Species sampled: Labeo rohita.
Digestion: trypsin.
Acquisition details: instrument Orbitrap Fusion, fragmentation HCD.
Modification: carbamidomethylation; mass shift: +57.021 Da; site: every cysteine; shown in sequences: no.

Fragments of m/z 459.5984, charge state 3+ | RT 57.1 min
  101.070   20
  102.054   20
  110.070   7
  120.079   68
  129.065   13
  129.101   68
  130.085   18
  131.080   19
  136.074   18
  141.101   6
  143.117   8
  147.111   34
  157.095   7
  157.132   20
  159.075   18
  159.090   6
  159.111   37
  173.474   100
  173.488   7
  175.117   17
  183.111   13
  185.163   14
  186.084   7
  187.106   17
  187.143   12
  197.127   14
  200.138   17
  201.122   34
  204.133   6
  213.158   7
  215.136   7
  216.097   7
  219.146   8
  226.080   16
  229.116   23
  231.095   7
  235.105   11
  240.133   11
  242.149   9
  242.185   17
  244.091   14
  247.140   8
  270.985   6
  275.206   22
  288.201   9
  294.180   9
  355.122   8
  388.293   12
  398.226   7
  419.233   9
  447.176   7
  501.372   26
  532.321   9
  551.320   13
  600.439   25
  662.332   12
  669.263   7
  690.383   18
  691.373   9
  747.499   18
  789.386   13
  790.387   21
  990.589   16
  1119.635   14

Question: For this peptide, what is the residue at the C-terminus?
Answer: Lysine, symbol K.

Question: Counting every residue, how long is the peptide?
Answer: 12 amino acid residues.

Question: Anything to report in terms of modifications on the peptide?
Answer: Modifications to report: none.

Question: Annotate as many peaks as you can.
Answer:
147.11 → y1 +K
275.21 → y2 +K
388.29 → y3 +L
501.37 → y4 +L
600.44 → y5 +V
747.50 → y6 +F
990.59 → y8 +NE
1119.64 → y9 +E
159.08 → b2 +AS
129.10 → y1-H2O
130.09 → y1-NH3
240.13 → b3-H2O
131.08 → a2
102.05 → immonium E
120.08 → immonium F

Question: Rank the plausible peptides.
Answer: ASVENEFVLLKK
Assignment confidence: 0.99
Other contenders: -

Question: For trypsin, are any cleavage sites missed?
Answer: Total missed: 1 (after K11).

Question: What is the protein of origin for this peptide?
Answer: Keratin, type II cytoskeletal 8 (H4Q32_012268, A0ABQ8MPB2), residues 222 to 233.